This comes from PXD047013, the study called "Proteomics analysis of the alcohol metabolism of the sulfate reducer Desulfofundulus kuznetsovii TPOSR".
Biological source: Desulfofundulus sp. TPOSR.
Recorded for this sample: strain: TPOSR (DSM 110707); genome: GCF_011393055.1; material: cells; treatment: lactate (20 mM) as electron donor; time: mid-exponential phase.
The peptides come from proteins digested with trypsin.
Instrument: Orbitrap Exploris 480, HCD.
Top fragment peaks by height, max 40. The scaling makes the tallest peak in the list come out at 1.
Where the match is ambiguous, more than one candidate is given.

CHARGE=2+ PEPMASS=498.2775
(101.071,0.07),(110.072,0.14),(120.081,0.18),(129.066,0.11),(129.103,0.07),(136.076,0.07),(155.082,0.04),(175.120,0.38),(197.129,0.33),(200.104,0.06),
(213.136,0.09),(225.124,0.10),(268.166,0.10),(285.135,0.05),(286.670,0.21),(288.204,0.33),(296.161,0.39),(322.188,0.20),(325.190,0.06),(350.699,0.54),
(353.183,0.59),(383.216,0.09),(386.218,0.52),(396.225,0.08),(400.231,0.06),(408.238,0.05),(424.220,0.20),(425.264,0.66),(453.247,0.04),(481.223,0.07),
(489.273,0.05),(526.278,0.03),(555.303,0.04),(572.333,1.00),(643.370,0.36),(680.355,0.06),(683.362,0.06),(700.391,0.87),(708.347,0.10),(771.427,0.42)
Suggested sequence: [Glu->pyro-Glu]-ELAGAFHLR, likely, 75%; else other, unlikely, 25%
Observed mass: 994.540 Da
Matched peaks: 572.33 (y4), 700.39 (y6), 425.26 (y3), 353.18 (b4), 350.70 (y6^2), 386.22 (y7^2), 771.43 (y7), 296.16 (b3), 175.12 (y1), 643.37 (y5), 197.13 (a2), 288.20 (y2), 286.67 (y4^2), 322.19 (y5^2), 424.22 (b5), 120.08 (imm. F), 110.07 (imm. H), 129.07 (int(AG)), 225.12 (b2), 268.17 (a3), 708.35 (b7), 396.23 (a5), 101.07 (int(AG-CO)), 680.36 (a7), 683.36 (y6-NH3), 325.19 (a4), 200.10 (int(AGA)), 408.24 (y3-NH3), 489.27 (precursor-H2O^2), 285.14 (int(FH)), 555.30 (y4-NH3)